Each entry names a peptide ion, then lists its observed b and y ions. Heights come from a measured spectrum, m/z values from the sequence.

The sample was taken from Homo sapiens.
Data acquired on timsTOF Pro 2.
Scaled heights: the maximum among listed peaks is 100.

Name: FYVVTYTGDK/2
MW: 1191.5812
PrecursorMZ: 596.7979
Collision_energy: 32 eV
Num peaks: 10
262.140 12 y2
311.139 100 b2
319.161 6 y3
410.207 10 b3
420.209 32 y4
583.272 24 y5
684.320 46 y6
783.388 78 y7
882.457 58 y8
1045.520 5 y9

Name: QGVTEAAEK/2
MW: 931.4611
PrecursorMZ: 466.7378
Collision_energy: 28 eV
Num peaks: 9
276.155 21 y2
285.156 34 b3
347.193 82 y3
418.230 100 y4
515.246 30 b5
547.272 29 y5
648.320 72 y6
747.388 27 y7
804.410 27 y8

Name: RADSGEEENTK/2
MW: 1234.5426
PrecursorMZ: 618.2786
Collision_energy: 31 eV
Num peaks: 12
343.172 88 b3
362.203 20 y3
430.204 45 b4
491.246 100 y4
616.269 84 b6
620.289 82 y5
745.311 100 b7
806.353 71 y7
874.354 84 b8
988.397 57 b9
1079.449 43 y10
1089.444 47 b10

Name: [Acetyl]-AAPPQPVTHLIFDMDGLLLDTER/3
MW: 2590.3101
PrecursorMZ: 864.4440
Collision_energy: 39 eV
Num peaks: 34
282.145 22 b3
304.162 8 y2
379.198 32 b4
405.209 36 y3
430.248 25 y7^2+
507.256 13 b5
516.272 20 y9^2+
520.236 50 y4
527.788 18 b10^2+
581.792 10 y10^2+
584.330 20 b11^2+
633.320 100 y5
639.306 17 y11^2+
657.864 11 b12^2+
715.377 24 b13^2+
746.404 57 y6
804.425 4 b8
838.411 6 b15^2+
859.488 8 y7
866.922 5 b16^2+
916.510 34 y8
941.484 25 b9
944.977 14 y16^2+
1031.537 20 y9
1043.038 4 y18^2+
1054.568 4 b10
1107.067 12 y19^2+
1155.594 10 y20^2+
1162.577 22 y10
1167.652 13 b11
1204.120 22 y21^2+
1277.604 9 y11
1314.720 4 b12
1424.673 17 y12

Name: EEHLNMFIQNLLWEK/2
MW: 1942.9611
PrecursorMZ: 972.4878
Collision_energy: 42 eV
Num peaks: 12
259.092 100 b2
396.151 87 b3
462.235 30 y3
509.235 87 b4
575.319 70 y4
623.278 57 b5
688.403 26 y5
754.319 55 b6
901.387 23 b7
1043.588 81 y8
1256.573 23 b10
1435.740 51 y11

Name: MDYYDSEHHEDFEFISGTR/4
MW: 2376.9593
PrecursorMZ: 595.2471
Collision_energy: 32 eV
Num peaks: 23
247.075 9 b2
276.167 12 y2
333.188 22 y3
410.138 6 b3
420.220 100 y4
533.304 31 y5
573.201 9 b4
589.714 6 b9^2+
654.235 6 b10^2+
680.373 12 y6
688.228 4 b5
711.749 18 b11^2+
737.839 12 y12^2+
775.260 4 b6
785.283 10 b12^2+
802.360 10 y13^2+
809.415 9 y7
845.876 5 y14^2+
849.804 17 b13^2+
903.390 2 y15^2+
923.339 5 b14^2+
984.922 8 y16^2+
1071.510 2 y9

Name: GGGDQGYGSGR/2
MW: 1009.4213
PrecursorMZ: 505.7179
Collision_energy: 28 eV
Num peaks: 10
287.099 35 b4
319.172 39 y3
376.194 79 y4
415.157 51 b5
539.257 21 y5
596.279 100 y6
635.242 17 b7
724.337 64 y7
839.364 30 y8
896.386 8 y9

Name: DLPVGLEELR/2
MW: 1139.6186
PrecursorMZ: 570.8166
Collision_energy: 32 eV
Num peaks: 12
229.118 4 b2
288.203 16 y2
326.171 6 b3
417.246 8 y3
425.239 3 b4
482.261 5 b5
546.288 5 y4
595.345 7 b6
659.372 9 y5
716.394 100 y6
815.462 33 y7
912.515 15 y8

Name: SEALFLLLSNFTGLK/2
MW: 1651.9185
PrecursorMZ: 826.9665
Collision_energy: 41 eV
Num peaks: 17
217.082 40 b2
260.197 22 y2
288.119 100 b3
317.218 30 y3
401.203 53 b4
418.266 49 y4
548.271 43 b5
565.334 47 y5
661.356 41 b6
679.377 33 y6
766.409 94 y7
774.440 35 b7
879.493 96 y8
992.578 29 y9
1105.662 26 y10
1235.667 10 b11
1252.730 18 y11

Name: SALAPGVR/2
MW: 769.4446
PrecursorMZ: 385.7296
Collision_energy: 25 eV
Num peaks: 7
272.160 10 b3
274.187 3 y2
331.209 13 y3
428.262 100 y4
499.299 64 y5
612.383 32 y6
683.420 4 y7

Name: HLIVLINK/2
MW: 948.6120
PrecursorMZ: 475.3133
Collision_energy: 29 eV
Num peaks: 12
251.150 45 b2
261.156 38 y2
364.234 67 b3
374.240 32 y3
463.303 100 b4
487.324 18 y4
576.387 70 b5
586.392 21 y5
689.471 25 b6
699.476 38 y6
803.514 6 b7
812.560 21 y7